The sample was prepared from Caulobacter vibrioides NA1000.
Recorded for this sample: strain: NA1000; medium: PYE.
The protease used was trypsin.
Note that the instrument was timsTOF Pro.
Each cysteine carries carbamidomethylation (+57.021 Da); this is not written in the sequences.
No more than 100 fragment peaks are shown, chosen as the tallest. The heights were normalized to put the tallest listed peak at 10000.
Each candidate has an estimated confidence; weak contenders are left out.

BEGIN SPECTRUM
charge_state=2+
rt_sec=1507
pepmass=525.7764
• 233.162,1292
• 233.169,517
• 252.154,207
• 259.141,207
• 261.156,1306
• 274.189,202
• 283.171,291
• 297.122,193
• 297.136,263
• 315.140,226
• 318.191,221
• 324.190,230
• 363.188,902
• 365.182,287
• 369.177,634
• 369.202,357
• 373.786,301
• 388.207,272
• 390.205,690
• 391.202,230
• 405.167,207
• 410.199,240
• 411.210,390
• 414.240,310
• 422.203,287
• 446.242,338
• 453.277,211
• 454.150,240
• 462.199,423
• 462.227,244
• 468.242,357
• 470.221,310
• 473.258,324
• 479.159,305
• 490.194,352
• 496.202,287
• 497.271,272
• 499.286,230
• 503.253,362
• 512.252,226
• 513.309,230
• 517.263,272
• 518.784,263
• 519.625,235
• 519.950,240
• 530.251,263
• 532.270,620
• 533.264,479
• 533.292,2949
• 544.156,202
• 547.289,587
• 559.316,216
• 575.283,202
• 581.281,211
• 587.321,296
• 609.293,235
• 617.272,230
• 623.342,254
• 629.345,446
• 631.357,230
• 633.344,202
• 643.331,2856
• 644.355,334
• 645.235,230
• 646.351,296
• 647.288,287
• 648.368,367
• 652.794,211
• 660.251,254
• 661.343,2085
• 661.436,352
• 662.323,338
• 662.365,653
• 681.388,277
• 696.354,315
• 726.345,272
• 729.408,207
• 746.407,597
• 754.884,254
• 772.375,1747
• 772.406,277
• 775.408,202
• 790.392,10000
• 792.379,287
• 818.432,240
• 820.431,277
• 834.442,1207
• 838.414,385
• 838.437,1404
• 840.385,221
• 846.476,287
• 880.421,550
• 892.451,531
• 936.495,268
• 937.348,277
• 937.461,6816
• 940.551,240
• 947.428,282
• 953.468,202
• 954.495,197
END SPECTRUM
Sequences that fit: {"LFEQGLSEK": "high, 99%"}
Formula: C47H75N11O16; Calculated monoisotopic mass: 1049.5393 Da; Precursor error: -1.0 ppm; Share of listed intensity explained: 54%; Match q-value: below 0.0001; Neutral mass: 1049.538 Da
Assignments: 233.162 [a2]; 261.156 [b2]; 363.188 [y3]; 390.205 [b3]; 462.199 [int FEQG]; 517.263 [precursor-NH3++]; 533.292 [y5]; 547.289 [a5]; 575.283 [b5]; 643.331 [y6-H2O]; 661.343 [y6]; 772.375 [y7-H2O]; 775.408 [b7]; 790.392 [y7]; 937.461 [y8]